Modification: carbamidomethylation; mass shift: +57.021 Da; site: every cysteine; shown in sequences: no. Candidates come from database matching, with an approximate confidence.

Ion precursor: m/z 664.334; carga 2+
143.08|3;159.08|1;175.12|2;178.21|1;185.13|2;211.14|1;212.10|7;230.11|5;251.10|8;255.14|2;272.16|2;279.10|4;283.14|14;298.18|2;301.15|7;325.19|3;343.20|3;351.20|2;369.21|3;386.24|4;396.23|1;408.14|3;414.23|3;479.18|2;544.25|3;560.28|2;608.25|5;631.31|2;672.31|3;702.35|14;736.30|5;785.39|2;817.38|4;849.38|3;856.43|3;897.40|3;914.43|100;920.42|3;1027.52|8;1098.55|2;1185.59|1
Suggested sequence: AASALPDAAQQER (0.99)
Modifications: none; Chemical formula: C54H90N18O21; Bonds covered: 9 of 12; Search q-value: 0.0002; Order not fixed by the main ion series: Q10-E12
Assigned peaks:
143.08  b2
159.08  internal AS
175.12  y1
185.13  internal AL
211.14  internal LP
212.10  b3-H2O
230.11  b3
272.16  internal SAL
283.14  b4-H2O
301.15  b4
343.20  internal ASAL
369.21  internal SALP
386.24  a5
396.23  b5-H2O
414.23  b5
560.28  y4
631.31  y5
702.35  y6
817.38  y7
897.40  y8-NH3
914.43  y8
1027.52  y9
1098.55  y10
1185.59  y11

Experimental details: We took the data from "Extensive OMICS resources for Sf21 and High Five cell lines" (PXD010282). Species in the dataset: Spodoptera frugiperda and Trichoplusia ni. The sample: strain: High Five; material: cells; extract: tryptic peptides, high pH reversed-phase prefractionated; method: MaxQuant Andromeda peak list, HCD FTMS. Peptides were generated by digestion with trypsin. These are deconvoluted peaks, so an ion of higher charge, the precursor included, can appear at its 1+ m/z.